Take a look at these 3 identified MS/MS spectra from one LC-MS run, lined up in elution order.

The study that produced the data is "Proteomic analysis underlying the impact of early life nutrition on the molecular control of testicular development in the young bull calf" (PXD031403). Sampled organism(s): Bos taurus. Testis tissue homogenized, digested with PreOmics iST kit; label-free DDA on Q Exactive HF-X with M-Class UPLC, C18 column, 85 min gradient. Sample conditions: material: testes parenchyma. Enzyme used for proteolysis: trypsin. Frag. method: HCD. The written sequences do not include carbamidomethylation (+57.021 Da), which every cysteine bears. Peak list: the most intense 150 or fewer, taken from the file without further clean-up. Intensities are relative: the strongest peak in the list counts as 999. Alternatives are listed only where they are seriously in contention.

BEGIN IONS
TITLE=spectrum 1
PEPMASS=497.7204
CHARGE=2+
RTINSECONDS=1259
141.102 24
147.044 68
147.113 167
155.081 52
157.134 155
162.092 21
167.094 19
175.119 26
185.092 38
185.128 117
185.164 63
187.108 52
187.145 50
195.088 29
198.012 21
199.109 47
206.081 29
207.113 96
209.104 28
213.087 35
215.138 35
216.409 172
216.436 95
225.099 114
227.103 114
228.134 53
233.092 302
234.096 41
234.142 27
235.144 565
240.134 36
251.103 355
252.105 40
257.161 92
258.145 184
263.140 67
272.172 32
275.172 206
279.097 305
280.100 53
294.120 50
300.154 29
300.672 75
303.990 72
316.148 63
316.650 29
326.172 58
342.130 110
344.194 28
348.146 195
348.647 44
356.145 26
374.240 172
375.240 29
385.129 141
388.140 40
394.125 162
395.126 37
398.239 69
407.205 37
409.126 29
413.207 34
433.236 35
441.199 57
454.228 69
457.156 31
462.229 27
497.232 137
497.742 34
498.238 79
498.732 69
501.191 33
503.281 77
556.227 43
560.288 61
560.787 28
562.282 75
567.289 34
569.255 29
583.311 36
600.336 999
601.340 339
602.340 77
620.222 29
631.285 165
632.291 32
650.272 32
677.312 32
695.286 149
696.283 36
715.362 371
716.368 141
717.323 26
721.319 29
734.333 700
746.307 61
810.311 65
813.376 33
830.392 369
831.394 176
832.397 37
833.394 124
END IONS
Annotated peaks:
175.119,y1
695.286,y5
348.146,y5^2
810.311,y6
185.128,b2
300.154,b3
631.285,y5-CH4SO
316.148,y5-CH4SO^2
157.134,a2
316.650,y5-CH4SO^2 M+1
348.647,y5^2 M+1
632.291,y5-CH4SO M+1
696.283,y5 M+1
Match: ALDPM[+15.9949]M[+15.9949]ER - 0.85
Mods: oxidation on M5 and oxidation on M6
Elemental formula: C39H67N11O15S2
Measured neutral mass: 993.426 Da

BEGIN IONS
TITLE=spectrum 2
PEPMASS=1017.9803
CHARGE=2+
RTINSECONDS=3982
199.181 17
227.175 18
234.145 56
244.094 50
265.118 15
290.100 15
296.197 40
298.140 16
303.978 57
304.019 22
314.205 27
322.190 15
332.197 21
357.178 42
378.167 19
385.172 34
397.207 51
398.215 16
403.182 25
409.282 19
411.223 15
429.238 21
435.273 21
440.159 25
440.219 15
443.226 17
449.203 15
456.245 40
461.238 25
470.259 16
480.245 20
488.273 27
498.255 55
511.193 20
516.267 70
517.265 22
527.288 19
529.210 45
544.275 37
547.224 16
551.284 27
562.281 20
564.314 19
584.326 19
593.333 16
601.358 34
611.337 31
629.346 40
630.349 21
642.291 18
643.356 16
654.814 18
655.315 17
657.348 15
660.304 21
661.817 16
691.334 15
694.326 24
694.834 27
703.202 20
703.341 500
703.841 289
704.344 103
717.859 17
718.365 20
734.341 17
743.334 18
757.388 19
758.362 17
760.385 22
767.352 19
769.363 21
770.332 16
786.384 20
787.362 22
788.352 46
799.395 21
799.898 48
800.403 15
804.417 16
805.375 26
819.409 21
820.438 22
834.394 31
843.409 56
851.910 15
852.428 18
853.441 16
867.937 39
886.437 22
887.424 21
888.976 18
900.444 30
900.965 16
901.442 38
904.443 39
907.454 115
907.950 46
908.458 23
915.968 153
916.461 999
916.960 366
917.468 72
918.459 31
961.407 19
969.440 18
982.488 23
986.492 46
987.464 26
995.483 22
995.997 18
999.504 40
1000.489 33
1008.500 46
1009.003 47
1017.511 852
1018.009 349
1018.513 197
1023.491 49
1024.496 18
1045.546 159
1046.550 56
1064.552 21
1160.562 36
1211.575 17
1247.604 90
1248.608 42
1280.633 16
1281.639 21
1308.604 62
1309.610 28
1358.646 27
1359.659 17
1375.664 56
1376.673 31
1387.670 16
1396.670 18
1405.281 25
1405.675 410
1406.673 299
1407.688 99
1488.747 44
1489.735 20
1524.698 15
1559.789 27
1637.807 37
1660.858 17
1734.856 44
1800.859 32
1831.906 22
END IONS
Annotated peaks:
322.190,y2
435.273,y3
564.314,y4
820.438,y6
1045.546,y8
1160.562,y9
1247.604,y10
1375.664,y11
1488.747,y12
1559.789,y13
244.094,b2
547.224,b5
660.304,b6
1358.646,y11-NH3
529.210,b5-H2O
642.291,b6-H2O
1046.550,y8 M+1
1248.608,y10 M+1
1359.659,y11-NH3 M+1
1376.673,y11 M+1
Match: ENMTALQSDPQQQELFR - 0.90
Mods: none
Elemental formula: C85H135N25O31S
Measured neutral mass: 2033.946 Da
Further peaks fit a co-eluting peptide: LLSDSLPPSTGTFQEAQSR (2+, m/z 1017.51): b2 227.175, b4 429.238, b5 516.267, y9 1023.491, y11 1211.575, y13 1405.675

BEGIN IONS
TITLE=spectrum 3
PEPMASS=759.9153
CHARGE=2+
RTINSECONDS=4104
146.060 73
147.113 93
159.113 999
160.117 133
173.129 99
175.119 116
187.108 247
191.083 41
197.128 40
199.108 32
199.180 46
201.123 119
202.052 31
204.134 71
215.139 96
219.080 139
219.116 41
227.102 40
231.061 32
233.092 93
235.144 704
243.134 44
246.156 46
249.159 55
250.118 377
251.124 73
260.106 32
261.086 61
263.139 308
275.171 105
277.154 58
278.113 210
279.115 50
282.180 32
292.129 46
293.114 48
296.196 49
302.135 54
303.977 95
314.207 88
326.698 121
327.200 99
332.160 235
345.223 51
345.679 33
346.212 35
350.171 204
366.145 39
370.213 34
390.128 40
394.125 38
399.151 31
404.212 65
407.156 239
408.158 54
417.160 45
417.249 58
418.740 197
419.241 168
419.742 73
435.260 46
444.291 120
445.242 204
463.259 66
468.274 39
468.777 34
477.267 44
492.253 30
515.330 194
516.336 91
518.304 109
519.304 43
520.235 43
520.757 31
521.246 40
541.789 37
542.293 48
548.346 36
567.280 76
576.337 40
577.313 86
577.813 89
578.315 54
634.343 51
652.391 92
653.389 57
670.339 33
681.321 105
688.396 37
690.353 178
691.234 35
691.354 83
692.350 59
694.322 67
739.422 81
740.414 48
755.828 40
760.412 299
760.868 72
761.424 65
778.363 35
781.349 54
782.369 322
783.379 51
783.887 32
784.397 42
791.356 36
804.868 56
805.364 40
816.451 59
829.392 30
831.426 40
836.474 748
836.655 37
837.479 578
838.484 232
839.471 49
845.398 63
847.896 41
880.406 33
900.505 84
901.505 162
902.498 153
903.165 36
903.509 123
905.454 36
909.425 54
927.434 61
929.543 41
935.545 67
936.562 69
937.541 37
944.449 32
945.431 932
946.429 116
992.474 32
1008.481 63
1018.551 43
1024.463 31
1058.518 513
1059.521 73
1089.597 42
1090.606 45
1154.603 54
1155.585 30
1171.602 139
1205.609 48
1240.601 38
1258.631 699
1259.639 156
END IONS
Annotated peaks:
147.113,y1
275.171,y2
346.212,y3
688.396,y6
816.451,y7
929.543,y8
1205.609,y10
201.123,b2
314.207,b3
831.426,b7
296.196,b3-H2O
173.129,a2
Match: VTIM[+15.9949]ELQTQLAQK - 0.90
Mods: oxidation on M4
Elemental formula: C65H115N17O22S
Measured neutral mass: 1517.816 Da
Further peaks fit a co-eluting peptide: YVSLIYTNYEAGK (2+, m/z 760.88): y2 204.134, b2 263.139, b3 350.171, y4 404.212, y5 567.280, b5 576.337, y6 681.321, y7 782.369, y8 945.431, y9 1058.518, y10 1171.602, y11 1258.631